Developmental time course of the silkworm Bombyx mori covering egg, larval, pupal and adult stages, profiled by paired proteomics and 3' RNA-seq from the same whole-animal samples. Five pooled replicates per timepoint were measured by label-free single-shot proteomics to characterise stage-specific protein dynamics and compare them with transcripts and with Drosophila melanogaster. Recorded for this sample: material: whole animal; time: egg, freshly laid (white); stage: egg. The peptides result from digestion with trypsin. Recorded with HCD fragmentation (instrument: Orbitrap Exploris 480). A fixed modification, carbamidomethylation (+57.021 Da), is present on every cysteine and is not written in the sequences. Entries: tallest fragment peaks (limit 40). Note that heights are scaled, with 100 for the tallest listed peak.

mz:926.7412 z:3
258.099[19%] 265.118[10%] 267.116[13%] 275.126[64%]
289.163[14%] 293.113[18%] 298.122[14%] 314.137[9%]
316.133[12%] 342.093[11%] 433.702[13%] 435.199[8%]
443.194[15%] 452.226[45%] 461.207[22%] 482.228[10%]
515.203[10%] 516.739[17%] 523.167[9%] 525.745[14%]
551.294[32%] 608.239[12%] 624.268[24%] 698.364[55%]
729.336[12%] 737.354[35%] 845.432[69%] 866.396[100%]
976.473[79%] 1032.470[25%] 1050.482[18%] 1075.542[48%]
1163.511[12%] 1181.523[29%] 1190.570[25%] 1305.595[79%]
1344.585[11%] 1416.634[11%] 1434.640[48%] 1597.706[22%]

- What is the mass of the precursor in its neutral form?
  The calculation (m/z − 1.00728) × 3 returns 2777.202 Da.

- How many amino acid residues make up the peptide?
  21 amino acid residues.

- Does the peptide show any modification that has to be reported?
  Yes, the peptide has formylation on S12.

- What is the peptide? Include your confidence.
  HHWYLEPSMYES(fo)DVMFFVYNR
Match confidence: 0.90
Could also be: -

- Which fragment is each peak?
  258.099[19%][?] 265.118[10%][internal YE-CO] 267.116[13%][?] 275.126[64%][b2]
289.163[14%][y2] 293.113[18%][internal YE] 298.122[14%][internal PSM-H2O] 314.137[9%][internal EPS]
316.133[12%][internal PSM] 342.093[11%][?] 433.702[13%][b6^2+] 435.199[8%][y3-NH3]
443.194[15%][b3-H2O] 452.226[45%][y3] 461.207[22%][b3] 482.228[10%][b7^2+]
515.203[10%][?] 516.739[17%][b8-H2O^2+] 523.167[9%][internal YES(fo)D] 525.745[14%][b8^2+]
551.294[32%][y4] 608.239[12%][internal PSMYE] 624.268[24%][b4] 698.364[55%][y5]
729.336[12%][?] 737.354[35%][b5] 845.432[69%][y6] 866.396[100%][b6]
976.473[79%][y7] 1032.470[25%][b8-H2O] 1050.482[18%][b8] 1075.542[48%][y8]
1163.511[12%][b9-H2O] 1181.523[29%][b9] 1190.570[25%][y9] 1305.595[79%][y10]
1344.585[11%][b10] 1416.634[11%][y11-H2O] 1434.640[48%][y11] 1597.706[22%][y12]